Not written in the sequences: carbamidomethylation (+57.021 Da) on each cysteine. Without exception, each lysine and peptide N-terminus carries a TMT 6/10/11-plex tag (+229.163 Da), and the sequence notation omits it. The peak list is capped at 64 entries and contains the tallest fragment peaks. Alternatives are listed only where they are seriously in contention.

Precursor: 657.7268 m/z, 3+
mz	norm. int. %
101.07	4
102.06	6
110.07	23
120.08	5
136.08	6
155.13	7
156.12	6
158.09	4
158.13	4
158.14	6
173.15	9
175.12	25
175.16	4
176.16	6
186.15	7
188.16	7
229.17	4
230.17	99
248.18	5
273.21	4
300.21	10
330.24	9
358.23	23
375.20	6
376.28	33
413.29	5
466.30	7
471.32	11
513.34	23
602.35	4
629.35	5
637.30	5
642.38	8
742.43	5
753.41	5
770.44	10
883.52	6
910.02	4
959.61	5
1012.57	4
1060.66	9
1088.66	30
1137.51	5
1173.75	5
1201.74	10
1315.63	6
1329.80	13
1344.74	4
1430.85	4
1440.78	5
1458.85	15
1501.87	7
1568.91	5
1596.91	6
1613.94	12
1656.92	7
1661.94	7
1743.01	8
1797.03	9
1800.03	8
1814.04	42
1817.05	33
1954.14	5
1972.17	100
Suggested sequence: QIMKEIQEHK
Assignment confidence: high, 99%
Chemical formula: C79[13C]12H154N19[15N]3O23S | Monoisotopic mass: 1970.1592 Da | Precursor error: -0.3 ppm | Intensity explained: 48% | Cleavages seen: 9 of 9 | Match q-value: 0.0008 | Protein: Septin-7 (SEPTIN7, Q16181) | Location: 210-219 | Species: Homo sapiens | Order not fixed by the main ion series: none
Fragment ions: 101.07 Imm-Q | 102.06 Imm-E | 110.07 Imm-H | 230.17 tag ion | 330.24 a1 | 358.23 b1 | 376.28 y1 | 471.32 b2 | 513.34 y2 | 602.35 b3 | 642.38 y3 | 753.41 y4-NH3 | 770.44 y4 | 883.52 y5 | 959.61 b4 | 1012.57 y6 | 1060.66 a5 | 1088.66 b5 | 1173.75 a6 | 1201.74 b6 | 1329.80 b7 | 1430.85 a8 | 1458.85 b8 | 1613.94 y9

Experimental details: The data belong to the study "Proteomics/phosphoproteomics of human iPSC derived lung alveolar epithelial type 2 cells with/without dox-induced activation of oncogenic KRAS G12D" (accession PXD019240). The biological source of the sample is Homo sapiens. Sample conditions: strain: iPSC line with NKX2-1 GFP and SFTPC tdTomato reporters; material: iPSC-derived alveolar epithelial type 2 cells; genotype: doxycycline-inducible KRAS G12D in AAVS1; extract: whole proteome; tmt mix: doxycycline vs vehicle. The proteins were cleaved with trypsin. Acquired on Q Exactive HF-X. Charge deconvolution was applied to those fragments whose charge was readable.